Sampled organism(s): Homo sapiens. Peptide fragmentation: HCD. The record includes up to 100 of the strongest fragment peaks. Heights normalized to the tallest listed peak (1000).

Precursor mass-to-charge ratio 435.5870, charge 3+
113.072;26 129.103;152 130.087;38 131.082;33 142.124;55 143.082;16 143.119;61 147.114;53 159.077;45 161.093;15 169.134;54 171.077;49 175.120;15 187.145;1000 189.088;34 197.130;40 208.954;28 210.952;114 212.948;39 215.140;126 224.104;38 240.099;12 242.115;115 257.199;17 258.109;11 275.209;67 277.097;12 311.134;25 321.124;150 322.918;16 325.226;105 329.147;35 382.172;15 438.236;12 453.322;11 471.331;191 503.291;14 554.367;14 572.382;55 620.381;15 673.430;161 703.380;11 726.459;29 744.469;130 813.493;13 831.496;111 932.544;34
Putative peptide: TIASTSATTPVKK, very high, 99%
Modified residues: none
Formula: C56H101N15O20
Calculated monoisotopic mass: 1303.7347 Da
Bonds covered: 9 of 12
Protein match: Sciellin (SCEL, O95171)
Species: Homo sapiens
Precursor neutral mass: 1303.739 Da
Residues the ladder does not order: T1-I2, A3-S4, P10-V11
What each peak is: y1-H2O 129.103, y1-NH3 130.087, int AS-CO 131.082, y1 147.114, int AS 159.077, int ST-CO 161.093, int ST-H2O 171.077, a2 187.145, int ST 189.088, b2-H2O 197.130, b2 215.140, y2-H2O 257.199, y2 275.209, int PVK 325.226, y4-H2O 453.322, y4 471.331, y5-H2O 554.367, y5 572.382, y6 673.430, y7-H2O 726.459, y7 744.469, y8-H2O 813.493, y8 831.496, y9 932.544